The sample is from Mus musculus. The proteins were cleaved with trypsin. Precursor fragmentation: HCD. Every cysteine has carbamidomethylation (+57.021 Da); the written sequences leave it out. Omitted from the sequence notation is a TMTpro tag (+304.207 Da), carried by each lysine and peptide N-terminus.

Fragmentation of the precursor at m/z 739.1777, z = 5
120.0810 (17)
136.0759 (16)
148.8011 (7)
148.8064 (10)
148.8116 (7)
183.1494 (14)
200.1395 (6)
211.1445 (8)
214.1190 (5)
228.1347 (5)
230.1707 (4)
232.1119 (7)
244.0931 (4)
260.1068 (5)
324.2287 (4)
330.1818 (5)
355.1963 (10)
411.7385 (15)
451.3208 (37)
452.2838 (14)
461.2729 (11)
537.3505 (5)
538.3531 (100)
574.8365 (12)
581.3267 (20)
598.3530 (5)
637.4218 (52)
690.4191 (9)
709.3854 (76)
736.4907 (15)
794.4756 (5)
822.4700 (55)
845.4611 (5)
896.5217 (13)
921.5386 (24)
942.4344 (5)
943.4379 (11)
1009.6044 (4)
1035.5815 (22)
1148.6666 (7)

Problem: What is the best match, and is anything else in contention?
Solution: FEQLVNIGSSYNYGSEDQAEFLCVVSK
Match confidence: 99%

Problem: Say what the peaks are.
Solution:
y1: 451.3208
y2: 538.3531
y3: 637.4218
y4: 736.4907
y5: 896.5217
y6: 1009.6044
b1: 452.2838
b2: 581.3267
b3: 709.3854
b4: 822.4700
b5: 921.5386
b6: 1035.5815
b7: 1148.6666
a4: 794.4756
int NI-CO: 200.1395
int VN: 214.1190
int NI: 228.1347
int CV-CO: 232.1119
int DQ: 244.0931
int CV: 260.1068
immonium F: 120.0810
immonium Y: 136.0759